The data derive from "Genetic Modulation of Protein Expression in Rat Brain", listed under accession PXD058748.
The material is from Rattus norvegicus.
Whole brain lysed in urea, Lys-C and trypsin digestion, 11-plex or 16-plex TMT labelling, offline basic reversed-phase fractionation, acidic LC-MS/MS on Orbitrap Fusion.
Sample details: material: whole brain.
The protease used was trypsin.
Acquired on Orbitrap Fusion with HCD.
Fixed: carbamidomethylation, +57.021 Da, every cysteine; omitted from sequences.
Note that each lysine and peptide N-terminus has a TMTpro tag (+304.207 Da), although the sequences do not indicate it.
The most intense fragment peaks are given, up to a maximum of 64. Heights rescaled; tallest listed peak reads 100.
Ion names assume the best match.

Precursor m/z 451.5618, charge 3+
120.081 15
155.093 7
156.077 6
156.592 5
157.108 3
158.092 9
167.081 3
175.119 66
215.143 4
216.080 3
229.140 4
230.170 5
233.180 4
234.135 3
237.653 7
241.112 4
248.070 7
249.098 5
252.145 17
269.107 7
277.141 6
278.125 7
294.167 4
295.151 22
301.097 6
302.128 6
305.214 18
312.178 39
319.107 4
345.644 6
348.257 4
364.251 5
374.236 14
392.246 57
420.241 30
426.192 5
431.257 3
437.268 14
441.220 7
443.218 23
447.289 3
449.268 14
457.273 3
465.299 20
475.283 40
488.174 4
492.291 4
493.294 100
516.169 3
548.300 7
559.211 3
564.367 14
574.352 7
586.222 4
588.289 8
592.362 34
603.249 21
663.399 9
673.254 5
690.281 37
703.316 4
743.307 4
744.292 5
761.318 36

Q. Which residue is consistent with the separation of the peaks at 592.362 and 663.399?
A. Difference 71.037, in line with alanine (A) (residue mass 71.037).

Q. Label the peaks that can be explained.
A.
ion	m/z
y1	175.119
y2	312.178
y2^2	156.592
y3	443.218
y4	603.249
y4^2	302.128
y5	690.281
y5^2	345.644
y6	761.318
b1	392.246
b2	493.294
b3	592.362
b4	663.399
y1-18	157.108
y1-17	158.092
y2-18	294.167
y2-17	295.151
y3-17	426.192
y4-17	586.222
y5-17	673.254
y6-18	743.307
y6-17	744.292
b2-18	475.283
b3-18	574.352
a1	364.251
a2	465.299
a3	564.367
internal MH-28	241.112
internal SC	248.070
internal MH	269.107
internal ASC-18	301.097
internal ASC	319.107
internal SCMH	516.169
tag ion	305.214

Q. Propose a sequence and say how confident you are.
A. STVASCMHR
Reliability: 0.99

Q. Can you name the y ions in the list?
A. y1, y2, y3, y4, y5 and y6.

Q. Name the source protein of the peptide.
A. Calcium/calmodulin-dependent protein kinase type II subunit alpha (Camk2a, P11275), residues 275 to 283.

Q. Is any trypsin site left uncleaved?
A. None were missed.

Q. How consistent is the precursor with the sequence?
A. The calculated m/z is 451.5627, so the error is -1.9 ppm.